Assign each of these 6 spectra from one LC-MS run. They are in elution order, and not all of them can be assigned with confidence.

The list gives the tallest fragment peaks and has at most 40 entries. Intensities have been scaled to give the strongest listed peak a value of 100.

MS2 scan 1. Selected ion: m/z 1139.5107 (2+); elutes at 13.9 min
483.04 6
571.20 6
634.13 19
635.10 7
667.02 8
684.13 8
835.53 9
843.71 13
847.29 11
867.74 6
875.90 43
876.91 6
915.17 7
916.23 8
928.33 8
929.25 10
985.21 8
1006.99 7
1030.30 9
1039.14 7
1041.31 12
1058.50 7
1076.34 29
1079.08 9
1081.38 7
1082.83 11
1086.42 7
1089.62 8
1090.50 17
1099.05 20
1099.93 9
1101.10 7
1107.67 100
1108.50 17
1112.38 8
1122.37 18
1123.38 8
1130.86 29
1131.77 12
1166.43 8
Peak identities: 634.13 = y5; 635.10 = y5 iso1; 667.02 = b8-17; 684.13 = b8; 847.29 = b9 or y15^2; 875.90 = y16^2; 1082.83 = y21^2; 1112.38 = b11; 1166.43 = y11
Proposed peptide: NSGGPN[+0.9840]GVYHQSSGSLTPTM[+15.9949]NR, likely

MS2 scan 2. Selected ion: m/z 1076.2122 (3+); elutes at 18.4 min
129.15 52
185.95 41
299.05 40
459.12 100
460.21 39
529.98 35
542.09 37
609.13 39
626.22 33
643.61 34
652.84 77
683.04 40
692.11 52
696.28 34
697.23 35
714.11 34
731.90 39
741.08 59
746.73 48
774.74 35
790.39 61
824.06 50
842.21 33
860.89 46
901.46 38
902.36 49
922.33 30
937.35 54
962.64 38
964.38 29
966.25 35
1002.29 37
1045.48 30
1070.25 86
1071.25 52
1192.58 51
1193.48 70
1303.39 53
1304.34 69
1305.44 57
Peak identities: 185.95 = b2; 299.05 = b3; 459.12 = y4; 460.21 = y4 iso1; 542.09 = b5; 652.84 = y12^2; 714.11 = b7; 741.08 = b14^2; 774.74 = y15^2; 790.39 = b15^2; 824.06 = y16^2; 842.21 = b8; 901.46 = y8; 922.33 = b9-17 or y18^2; 1002.29 = y9; 1192.58 = y23^2; 1304.34 = y12; 1305.44 = y12 iso1
Proposed peptide: NALNETAKPIEDSPVVGSVSQSTEANKPSQK picked at isotope +1, probable

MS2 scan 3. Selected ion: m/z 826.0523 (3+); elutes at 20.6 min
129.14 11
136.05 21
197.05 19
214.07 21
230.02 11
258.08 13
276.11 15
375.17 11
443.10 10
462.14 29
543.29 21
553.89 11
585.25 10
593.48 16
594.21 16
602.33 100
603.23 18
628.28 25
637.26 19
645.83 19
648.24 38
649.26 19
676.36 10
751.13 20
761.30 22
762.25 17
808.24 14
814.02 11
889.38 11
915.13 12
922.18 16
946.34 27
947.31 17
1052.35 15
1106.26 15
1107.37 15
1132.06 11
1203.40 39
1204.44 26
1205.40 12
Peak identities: 136.05 = Imm-Y; 197.05 = b2-17; 214.07 = b2; 258.08 = y2-18; 276.11 = y2; 375.17 = y3; 462.14 = y4; 543.29 = b10^2; 553.89 = y9^2; 593.48 = b11^2; 602.33 = y10^2; 628.28 = b12-18^2; 637.26 = b12^2; 645.83 = y11^2; 648.24 = y5; 649.26 = y5 iso1; 751.13 = b7; 761.30 = y6; 808.24 = b8; 889.38 = y7; 915.13 = b17^2; 922.18 = b9; 946.34 = y8; 947.31 = y8 iso1; 1106.26 = y9; 1132.06 = y20^2; 1203.40 = y10; 1204.44 = y10 iso1
Proposed peptide: GRPPNNN[+0.9840]GNYTSPC[+57.0215]GQLWSVTR, likely / GRPPNN[+0.9840]NGNYTSPC[+57.0215]GQLWSVTR, unlikely / GRPPN[+0.9840]NNGNYTSPC[+57.0215]GQLWSVTR, unlikely
The fragments leave the site open.

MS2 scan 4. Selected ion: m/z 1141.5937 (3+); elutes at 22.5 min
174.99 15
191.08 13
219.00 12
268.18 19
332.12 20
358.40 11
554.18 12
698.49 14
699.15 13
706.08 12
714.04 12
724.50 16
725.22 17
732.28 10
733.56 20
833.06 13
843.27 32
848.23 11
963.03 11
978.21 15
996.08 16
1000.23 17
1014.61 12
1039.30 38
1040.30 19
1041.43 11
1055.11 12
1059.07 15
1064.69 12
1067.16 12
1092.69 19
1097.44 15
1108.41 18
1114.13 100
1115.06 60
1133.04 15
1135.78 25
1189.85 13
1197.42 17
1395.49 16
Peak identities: 191.08 = a2; 219.00 = b2; 332.12 = b3; 698.49 = y14^2; 706.08 = b7; 843.27 = y8; 1000.23 = y21^2; 1014.61 = b21^2; 1039.30 = y10; 1040.30 = y10 iso1; 1135.78 = parent-18^3; 1197.42 = y12; 1395.49 = y14
Proposed peptide: SMIVTSSSTSTITKPAPAPVAPTSAPVPEQN[+0.9840]GVAK, probable

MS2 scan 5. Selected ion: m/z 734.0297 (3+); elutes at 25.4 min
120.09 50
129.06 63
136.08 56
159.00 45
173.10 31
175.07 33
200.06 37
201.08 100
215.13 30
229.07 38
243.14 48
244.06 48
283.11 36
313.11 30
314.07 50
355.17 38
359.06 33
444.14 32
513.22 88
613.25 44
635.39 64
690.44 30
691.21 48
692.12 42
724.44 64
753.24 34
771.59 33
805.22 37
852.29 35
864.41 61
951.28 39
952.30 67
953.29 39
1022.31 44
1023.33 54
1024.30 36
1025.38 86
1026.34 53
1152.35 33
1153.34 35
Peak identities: 120.09 = Imm-F; 159.00 = Imm-W; 175.07 = y1; 201.08 = a2; 229.07 = b2; 635.39 = y10^2; 771.59 = y13^2; 864.41 = y14^2; 1025.38 = y8; 1026.34 = y8 iso1
Proposed peptide: LDSGVWGSQPFPNNQHLFR picked at isotope +1, probable

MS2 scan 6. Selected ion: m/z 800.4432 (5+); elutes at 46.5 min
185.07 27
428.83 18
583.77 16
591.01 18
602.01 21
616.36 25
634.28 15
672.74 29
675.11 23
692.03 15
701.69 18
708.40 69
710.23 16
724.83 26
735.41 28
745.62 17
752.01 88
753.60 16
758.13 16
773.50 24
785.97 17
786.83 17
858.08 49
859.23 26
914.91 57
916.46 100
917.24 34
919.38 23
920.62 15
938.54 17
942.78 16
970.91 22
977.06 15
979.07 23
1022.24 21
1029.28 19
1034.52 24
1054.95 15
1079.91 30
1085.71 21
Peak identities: 185.07 = a2; 616.36 = y11^2; 708.40 = y13^2; 752.01 = y14^2; 858.08 = y16^2; 914.91 = y17^2; 916.46 = b16^2; 1085.71 = b19^2
Proposed peptide: IVKHSFEIIHLLTGENPLQILVSAIINSGPREDSTR picked at isotope +1, probable

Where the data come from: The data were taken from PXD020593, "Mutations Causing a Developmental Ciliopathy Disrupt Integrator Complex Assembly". Organisms in this study: Drosophila melanogaster and Homo sapiens. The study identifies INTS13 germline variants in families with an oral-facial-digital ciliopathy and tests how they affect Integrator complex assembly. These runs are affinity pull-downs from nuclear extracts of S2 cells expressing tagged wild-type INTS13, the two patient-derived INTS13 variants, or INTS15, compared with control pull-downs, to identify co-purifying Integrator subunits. Experimental condition: strain: S2. Proteolysis was carried out with trypsin. The instrument in this experiment was Orbitrap Fusion. Fragments were measured at unit resolution, so match them within 0.5 m/z.